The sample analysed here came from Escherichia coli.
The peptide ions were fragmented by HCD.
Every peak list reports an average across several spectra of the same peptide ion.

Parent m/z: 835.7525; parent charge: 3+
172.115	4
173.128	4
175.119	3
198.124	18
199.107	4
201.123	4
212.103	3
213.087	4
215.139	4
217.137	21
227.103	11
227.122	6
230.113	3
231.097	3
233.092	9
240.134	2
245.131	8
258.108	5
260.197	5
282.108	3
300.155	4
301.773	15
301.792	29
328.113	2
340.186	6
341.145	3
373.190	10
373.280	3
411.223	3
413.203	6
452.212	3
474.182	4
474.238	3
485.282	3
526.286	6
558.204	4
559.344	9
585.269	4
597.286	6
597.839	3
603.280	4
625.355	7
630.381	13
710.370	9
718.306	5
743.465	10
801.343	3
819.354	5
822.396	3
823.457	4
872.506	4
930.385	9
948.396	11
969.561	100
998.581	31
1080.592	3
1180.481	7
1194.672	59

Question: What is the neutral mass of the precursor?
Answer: Neutral mass = 3 × (m/z − 1.00728) = 2504.236 Da.

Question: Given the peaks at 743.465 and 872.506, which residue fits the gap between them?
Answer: The residue matching the gap of 129.041 is glutamate (E), residue mass 129.043.

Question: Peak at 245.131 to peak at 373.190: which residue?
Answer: The separation is 128.059, consistent with glutamine (Q) at residue mass 128.059.

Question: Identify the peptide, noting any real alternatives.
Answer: MIQTEDTEYSLPQPEIAGELLK
Est. probability: 0.99

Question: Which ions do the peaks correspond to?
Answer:
173.128,SL-CO internal
199.107,PE-CO internal
201.123,SL internal
212.103,QT-H2O internal
213.087,TE-H2O internal
217.137,a2
227.103,PE internal
227.122,b2-H2O
230.113,QT internal
231.097,TE internal
245.131,b2
258.108,AGE internal
260.197,y2
300.155,GEL internal
340.186,PEI internal
373.190,b3
373.280,y3
411.223,PEIA internal
452.212,PQPE internal
474.182,QTED internal
474.238,b4
485.282,y9++
559.344,y5
585.269,b5-H2O
597.286,PEIAGE internal
597.839,y11++
603.280,b5
630.381,y6
718.306,b6
743.465,y7
801.343,b7-H2O
819.354,b7
872.506,y8
930.385,b8-H2O
948.396,b8
969.561,y9
1080.592,y10-NH3
1180.481,b10-H2O
1194.672,y11

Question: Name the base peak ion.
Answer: The signal at m/z 969.561 is annotated y9: the last 9 residues (PEIAGELLK), charge 1+.